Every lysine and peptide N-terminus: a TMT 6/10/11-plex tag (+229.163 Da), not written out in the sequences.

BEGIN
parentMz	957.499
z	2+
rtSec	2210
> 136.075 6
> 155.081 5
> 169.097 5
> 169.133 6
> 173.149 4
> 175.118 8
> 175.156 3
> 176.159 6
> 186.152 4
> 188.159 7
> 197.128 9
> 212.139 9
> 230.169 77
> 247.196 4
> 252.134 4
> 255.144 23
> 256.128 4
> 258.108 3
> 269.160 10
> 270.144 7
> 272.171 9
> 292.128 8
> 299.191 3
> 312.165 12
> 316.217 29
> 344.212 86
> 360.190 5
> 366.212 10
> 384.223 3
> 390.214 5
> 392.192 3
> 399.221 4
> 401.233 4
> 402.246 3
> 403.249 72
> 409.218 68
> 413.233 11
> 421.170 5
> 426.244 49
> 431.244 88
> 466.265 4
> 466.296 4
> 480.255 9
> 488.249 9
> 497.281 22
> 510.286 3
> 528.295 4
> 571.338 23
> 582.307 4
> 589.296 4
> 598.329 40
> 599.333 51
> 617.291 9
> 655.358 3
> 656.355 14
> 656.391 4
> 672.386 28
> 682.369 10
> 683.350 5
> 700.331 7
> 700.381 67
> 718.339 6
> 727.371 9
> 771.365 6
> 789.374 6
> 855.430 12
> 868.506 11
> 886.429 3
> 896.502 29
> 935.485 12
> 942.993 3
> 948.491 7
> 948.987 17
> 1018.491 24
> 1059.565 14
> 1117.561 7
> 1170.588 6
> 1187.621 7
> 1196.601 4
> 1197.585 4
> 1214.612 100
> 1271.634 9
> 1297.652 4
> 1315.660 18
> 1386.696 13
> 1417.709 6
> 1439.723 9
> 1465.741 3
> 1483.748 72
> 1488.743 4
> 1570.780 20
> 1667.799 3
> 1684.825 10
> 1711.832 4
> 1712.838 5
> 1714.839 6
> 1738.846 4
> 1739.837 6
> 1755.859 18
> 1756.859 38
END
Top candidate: NSPATPVYQETAPGPR
Est. probability: 99%
Mods: only the fixed ones | Formula: C81[13C]4H133N22[15N]O27 | Monoisotopic mass: 1912.9846 Da | Matched intensity: 83% | Bond coverage: 14 of 15 | Neutral mass: 1912.983 Da | Residues the ladder does not order: P13-G14
Assignments: 136.075 (imm. Y) | 155.081 (int. PG) | 169.097 (int. PA) | 169.133 (int. PV-CO) | 175.118 (y1) | 197.128 (int. PV) | 230.169 (whole tag) | 252.134 (int. PGP) | 255.144 (y2-NH3) | 256.128 (int. SPA) | 258.108 (int. QE) | 270.144 (int. PAT) | 272.171 (y2) | 292.128 (int. YQ) | 312.165 (y3-NH3) | 316.217 (a1) | 344.212 (b1) | 360.190 (int. PVY) | 403.249 (a2) | 409.218 (y4-NH3) | 413.233 (b2-H2O) | 421.170 (int. YQE) | 426.244 (y4) | 431.244 (b2) | 466.265 (int. PATPV) | 480.255 (y5-NH3) | 488.249 (int. PVYQ) | 497.281 (y5) | 510.286 (b3-H2O) | 528.295 (b3) | 571.338 (a4) | 582.307 (b4-NH3) | 598.329 (y6) | 599.333 (b4) | 617.291 (int. PVYQE) | 672.386 (a5) | 682.369 (b5-H2O) | 683.350 (b5-NH3) | 700.381 (b5) | 718.339 (int. PVYQET) | 727.371 (y7) | 855.430 (y8) | 868.506 (a7) | 896.502 (b7) | 948.491 (precursor-H2O++) | 948.987 (precursor-NH3++) | 1018.491 (y9) | 1059.565 (b8) | 1117.561 (y10) | 1170.588 (b9-NH3) | 1187.621 (b9) | 1196.601 (y11-H2O) | 1197.585 (y11-NH3) | 1214.612 (y11) | 1297.652 (y12-H2O) | 1315.660 (y12) | 1386.696 (y13) | 1417.709 (b11) | 1465.741 (y14-H2O) | 1483.748 (y14) | 1488.743 (b12) | 1570.780 (y15)

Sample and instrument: The sample analysed here came from Drosophila melanogaster. Experimental condition: run type: fraction series; strain: w1118; material: thorax (skeletal muscle), male; mixed conditions: age 1 week and 8 weeks; fraction: 5. Digest: trypsin. Spectra were recorded on Orbitrap Fusion using HCD fragmentation.